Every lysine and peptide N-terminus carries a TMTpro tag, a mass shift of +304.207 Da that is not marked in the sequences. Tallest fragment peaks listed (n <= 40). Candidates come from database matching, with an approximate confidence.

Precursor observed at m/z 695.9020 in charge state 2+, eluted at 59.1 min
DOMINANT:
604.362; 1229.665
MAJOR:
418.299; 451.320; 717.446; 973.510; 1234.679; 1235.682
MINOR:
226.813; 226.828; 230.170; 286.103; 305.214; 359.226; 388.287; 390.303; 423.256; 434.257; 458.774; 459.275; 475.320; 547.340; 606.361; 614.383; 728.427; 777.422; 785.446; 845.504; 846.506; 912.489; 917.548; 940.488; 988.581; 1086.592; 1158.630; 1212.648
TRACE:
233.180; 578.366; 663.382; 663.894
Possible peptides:
1. LGMGNYK (prob. 99%)
Modified residues: only the fixed ones
Precursor error: -2.9 ppm
Explained intensity: 34%
Bond coverage: 6 of 6
Source protein: Threonine--tRNA ligase (thrS, Q6MML0)
Position in protein: 419-425
Species: Bdellovibrio bacteriovorus
Fragment annotation: 305.214 -> tag ion; 390.303 -> a1; 418.299 -> b1; 451.320 -> y1; 475.320 -> b2; 578.366 -> a3; 606.361 -> b3; 614.383 -> y2; 663.382 -> b4; 728.427 -> y3; 777.422 -> b5; 785.446 -> y4; 912.489 -> a6; 940.488 -> b6; 973.510 -> y6

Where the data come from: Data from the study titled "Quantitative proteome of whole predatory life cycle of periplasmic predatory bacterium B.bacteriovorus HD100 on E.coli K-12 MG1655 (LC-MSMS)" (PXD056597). The sample under study is from Bdellovibrio bacteriovorus HD100. Sample conditions: strain: HD100 and K-12 MG1655; material: cell pellet; genotype: wild type; medium: Ca/HEPES buffer. enzyme=trypsin. Run on Orbitrap Fusion Lumos.